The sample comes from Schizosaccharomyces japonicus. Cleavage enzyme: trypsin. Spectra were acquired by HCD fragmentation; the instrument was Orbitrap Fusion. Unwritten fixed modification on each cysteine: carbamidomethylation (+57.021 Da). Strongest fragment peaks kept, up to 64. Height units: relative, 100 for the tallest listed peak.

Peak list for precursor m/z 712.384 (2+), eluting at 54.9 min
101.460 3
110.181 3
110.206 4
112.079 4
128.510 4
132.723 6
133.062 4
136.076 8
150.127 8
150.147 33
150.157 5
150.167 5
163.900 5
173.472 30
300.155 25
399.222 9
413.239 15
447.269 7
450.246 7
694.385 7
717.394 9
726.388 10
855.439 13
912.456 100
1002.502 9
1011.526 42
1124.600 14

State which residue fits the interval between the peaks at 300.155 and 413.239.
The difference is 113.084, which corresponds to leucine or isoleucine (L/I), residue mass 113.084.

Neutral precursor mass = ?
The expression (m/z − 1.00728) × 2 evaluates to 1422.753 Da.

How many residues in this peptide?
It has 12 residues.

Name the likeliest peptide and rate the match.
GEILVGEYLFQR 0.99

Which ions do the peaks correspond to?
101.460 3 ?
110.181 3 ?
110.206 4 ?
112.079 4 ?
128.510 4 ?
132.723 6 ?
133.062 4 ?
136.076 8 Imm-Y
150.127 8 ?
150.147 33 ?
150.157 5 ?
150.167 5 ?
163.900 5 ?
173.472 30 ?
300.155 25 b3
399.222 9 LVGE internal
413.239 15 b4
447.269 7 ?
450.246 7 y3
694.385 7 ?
717.394 9 ?
726.388 10 y5
855.439 13 y6
912.456 100 y7
1002.502 9 ?
1011.526 42 y8
1124.600 14 y9

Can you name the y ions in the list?
y3, y5, y6, y7, y8 and y9.

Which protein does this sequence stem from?
Pyruvate decarboxylase (pdc202, B6K2U3), residues 5 to 16.

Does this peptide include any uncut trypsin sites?
No missed cleavages.

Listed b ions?
b3 and b4.